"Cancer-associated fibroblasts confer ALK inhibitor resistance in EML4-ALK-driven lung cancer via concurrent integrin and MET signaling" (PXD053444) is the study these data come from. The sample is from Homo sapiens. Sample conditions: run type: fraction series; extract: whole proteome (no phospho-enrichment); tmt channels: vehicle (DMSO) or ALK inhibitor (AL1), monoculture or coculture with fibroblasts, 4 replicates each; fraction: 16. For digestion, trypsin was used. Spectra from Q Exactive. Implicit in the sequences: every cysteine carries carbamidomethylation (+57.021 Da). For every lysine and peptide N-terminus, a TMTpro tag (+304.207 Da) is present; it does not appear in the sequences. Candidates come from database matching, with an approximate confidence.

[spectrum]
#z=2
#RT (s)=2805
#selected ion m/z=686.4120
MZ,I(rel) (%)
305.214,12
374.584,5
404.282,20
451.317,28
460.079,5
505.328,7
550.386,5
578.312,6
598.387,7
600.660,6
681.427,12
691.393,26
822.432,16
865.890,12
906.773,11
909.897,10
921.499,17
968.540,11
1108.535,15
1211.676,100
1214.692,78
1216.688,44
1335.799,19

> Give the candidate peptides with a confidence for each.
1) VTADMVK, 99%

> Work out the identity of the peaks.
whole tag (305.214), b1 (404.282), y1 (451.317), b2 (505.328), y2 (550.386), y3 (681.427), b4 (691.393), b5 (822.432), b6 (921.499), y6 (968.540)

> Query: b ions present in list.
b1, b2, b4, b5 and b6.

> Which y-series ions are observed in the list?
y1, y2, y3 and y6.